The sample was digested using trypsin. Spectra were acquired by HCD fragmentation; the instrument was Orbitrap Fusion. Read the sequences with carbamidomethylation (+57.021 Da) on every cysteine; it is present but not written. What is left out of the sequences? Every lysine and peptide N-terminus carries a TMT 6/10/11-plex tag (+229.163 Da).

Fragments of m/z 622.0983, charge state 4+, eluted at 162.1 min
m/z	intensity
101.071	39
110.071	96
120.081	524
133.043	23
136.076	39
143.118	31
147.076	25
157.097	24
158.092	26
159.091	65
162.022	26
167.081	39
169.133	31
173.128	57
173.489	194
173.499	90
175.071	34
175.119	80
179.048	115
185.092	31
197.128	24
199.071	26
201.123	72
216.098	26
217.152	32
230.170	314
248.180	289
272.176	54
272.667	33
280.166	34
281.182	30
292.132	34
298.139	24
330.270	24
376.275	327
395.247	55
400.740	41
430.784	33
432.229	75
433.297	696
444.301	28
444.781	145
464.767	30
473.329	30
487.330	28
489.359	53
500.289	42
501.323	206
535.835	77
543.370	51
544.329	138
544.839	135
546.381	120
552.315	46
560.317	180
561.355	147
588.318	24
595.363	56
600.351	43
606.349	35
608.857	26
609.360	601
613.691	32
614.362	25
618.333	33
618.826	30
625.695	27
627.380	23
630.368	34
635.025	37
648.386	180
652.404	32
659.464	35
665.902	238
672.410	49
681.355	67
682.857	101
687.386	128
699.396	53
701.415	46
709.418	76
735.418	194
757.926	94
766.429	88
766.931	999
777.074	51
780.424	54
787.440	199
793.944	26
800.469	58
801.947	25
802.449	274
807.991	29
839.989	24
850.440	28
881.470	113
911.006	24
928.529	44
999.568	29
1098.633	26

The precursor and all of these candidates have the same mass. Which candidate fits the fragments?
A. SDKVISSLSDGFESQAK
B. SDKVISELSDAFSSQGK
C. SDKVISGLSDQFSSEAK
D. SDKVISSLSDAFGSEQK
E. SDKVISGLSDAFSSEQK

B, i.e. SDKVISELSDAFSSQGK. Matched fragment ions of the b and y series: 6 for A, 17 for B, 6 for C, 6 for D and 8 for E.

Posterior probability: 0.99
Assignments: 376.275 (y1 +K); 433.297 (y2 +G); 217.152 (y2++); 561.355 (y3 +Q); 281.182 (y3++); 648.386 (y4 +S); 735.418 (y5 +S); 432.229 (b2 +SD); 395.247 (b3++ +K); 444.781 (b4++ +V); 501.323 (b5++ +I); 544.839 (b6++ +S); 609.360 (b7++ +E); 665.902 (b8++ +L); 709.418 (b9++ +S); 766.931 (b10++ +D); 802.449 (b11++ +A); 544.329 (y3-NH3); 272.667 (y3-NH3++); 535.835 (b6-H2O++); 600.351 (b7-H2O++); 757.926 (b10-H2O++); 793.944 (b11-NH3++); 147.076 (int(SS-CO)); 173.128 (int(IS-CO)); 175.071 (int(SS)); 201.123 (int(IS)); 216.098 (int(SQ)); 101.071 (imm(Q)); 120.081 (imm(F)); 230.170 (intact tag)
Likely interfering peptide: LTVEDPVTVEYITR (3+, m/z 622.01): 175.119 (y1); 444.301 (b2); 543.370 (b3); 552.315 (y4); 672.410 (b4); 681.355 (y5); 780.424 (y6); 787.440 (b5); 881.470 (y7)